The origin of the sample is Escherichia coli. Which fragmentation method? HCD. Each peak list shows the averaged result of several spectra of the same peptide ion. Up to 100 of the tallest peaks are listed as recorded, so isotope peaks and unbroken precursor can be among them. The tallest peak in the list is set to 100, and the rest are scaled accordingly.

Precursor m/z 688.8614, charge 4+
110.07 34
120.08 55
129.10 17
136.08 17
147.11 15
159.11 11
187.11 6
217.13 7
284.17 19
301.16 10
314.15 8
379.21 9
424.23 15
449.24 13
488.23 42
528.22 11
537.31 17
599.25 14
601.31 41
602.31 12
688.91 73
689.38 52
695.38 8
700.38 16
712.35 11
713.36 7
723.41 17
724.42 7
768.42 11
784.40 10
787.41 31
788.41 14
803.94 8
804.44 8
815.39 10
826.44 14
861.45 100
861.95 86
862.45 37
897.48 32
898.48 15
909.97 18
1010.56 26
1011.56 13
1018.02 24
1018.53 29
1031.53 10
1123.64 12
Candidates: {"IDRDVINALIAGHFADPFSVLGM[+15.9949]HK": "99%"}
Mods: oxidation on M23 | Chemical formula: C124H194N34O35S | Monoisotopic mass: 2751.4167 Da | Cleavages seen: 14 of 24 | Taxon: Escherichia coli
Peak labels: 110.07 -> imm(H) | 120.08 -> imm(F) | 129.10 -> y_1-18 | 147.11 -> y_1 | 159.11 -> internal SV-28 | 187.11 -> internal SV | 284.17 -> y_2 | 301.16 -> y_5^2 | 379.21 -> internal IAGH | 424.23 -> y_4-64 | 449.24 -> b_8^2 | 488.23 -> y_4 | 537.31 -> y_5-64 | 601.31 -> y_5 | 602.31 -> y_5 isotope | 700.38 -> y_6 | 723.41 -> y_7-64 | 724.42 -> y_7-64 isotope | 768.42 -> b_14^2 | 787.41 -> y_7 | 788.41 -> y_7 isotope | 803.94 -> b_15^2 | 804.44 -> b_15^2 isotope | 815.39 -> y_15^2 | 826.44 -> b_7 | 861.45 -> b_16^2 | 861.95 -> b_16^2 isotope | 862.45 -> b_16^2 2nd isotope | 897.48 -> b_8 | 898.48 -> b_8 isotope | 909.97 -> b_17^2 | 1010.56 -> b_9 | 1011.56 -> b_9 isotope | 1018.02 -> b_19-18^2 | 1018.53 -> b_19-18^2 isotope | 1031.53 -> y_9 | 1123.64 -> b_10